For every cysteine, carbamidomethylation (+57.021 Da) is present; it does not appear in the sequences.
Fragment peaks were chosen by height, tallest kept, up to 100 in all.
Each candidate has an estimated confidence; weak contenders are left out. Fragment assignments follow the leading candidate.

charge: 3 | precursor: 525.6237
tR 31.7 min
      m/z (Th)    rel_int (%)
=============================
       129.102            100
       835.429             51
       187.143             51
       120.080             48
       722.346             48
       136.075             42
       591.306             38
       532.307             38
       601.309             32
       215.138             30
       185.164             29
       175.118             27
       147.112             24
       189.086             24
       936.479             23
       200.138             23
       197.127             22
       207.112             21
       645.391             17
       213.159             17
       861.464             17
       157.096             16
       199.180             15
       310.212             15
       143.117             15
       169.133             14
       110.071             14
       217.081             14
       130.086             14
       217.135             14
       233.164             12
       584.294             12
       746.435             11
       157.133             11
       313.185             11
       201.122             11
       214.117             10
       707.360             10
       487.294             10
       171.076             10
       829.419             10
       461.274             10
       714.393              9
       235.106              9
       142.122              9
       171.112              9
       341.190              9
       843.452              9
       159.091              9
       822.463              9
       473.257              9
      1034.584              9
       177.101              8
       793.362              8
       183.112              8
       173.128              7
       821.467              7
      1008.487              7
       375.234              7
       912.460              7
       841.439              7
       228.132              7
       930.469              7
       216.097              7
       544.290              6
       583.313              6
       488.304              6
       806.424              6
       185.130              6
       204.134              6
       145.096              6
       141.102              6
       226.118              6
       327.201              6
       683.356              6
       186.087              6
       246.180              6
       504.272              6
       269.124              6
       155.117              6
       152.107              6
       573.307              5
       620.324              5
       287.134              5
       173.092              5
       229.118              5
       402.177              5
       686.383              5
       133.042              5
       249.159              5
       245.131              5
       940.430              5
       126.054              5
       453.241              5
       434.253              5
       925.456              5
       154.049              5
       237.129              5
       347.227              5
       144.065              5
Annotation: 147.11 (y1+ +K) | 246.18 (y2+ +V) | 347.23 (y3+ +T) | 461.27 (y4+ +N) | 532.31 (y5+ +A) | 645.39 (y6+ +L) | 746.44 (y7+ +T) | 861.46 (y8+ +D) | 200.14 (b2+ +KA) | 473.26 (b4+ +LC) | 237.13 (b4++) | 544.29 (b5+ +A) | 601.31 (b6+ +G) | 714.39 (b7+ +I) | 829.42 (b8+ +D) | 930.47 (b9+ +T) | 129.10 (y1-H2O+) | 130.09 (y1-NH3+) | 843.45 (y8-H2O+) | 183.11 (b2-NH3+) | 912.46 (b9-H2O+) | 269.12 (ANT-H2O internal) | 287.13 (ANT internal) | 402.18 (LCAG internal) | 133.04 (imm C(cam))
Proposed peptide: KALCAGIDTLANTVK [99%]
Mods: only the fixed ones; Formula: C67H119N19O22S; Bond coverage: 12 of 14; Residues whose order the peaks leave open: K1-A2, L3-C4
Likely co-fragmented peptide: LTLMSESLR, charge 2, m/z 525.29; its peaks: 175.12 (y1+) | 215.14 (b2+) | 375.23 (y3+) | 504.27 (y4+) | 591.31 (y5+) | 722.35 (y6+) | 835.43 (y7+) | 936.48 (y8+)

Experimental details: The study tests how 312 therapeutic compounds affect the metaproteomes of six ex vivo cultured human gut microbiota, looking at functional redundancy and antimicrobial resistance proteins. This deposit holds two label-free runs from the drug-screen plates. Experimental condition: organism: human gut metagenome; material: feces (ex vivo cultured gut microbiota). Proteolytic enzyme: trypsin. Acquired on Orbitrap Exploris 480 with HCD.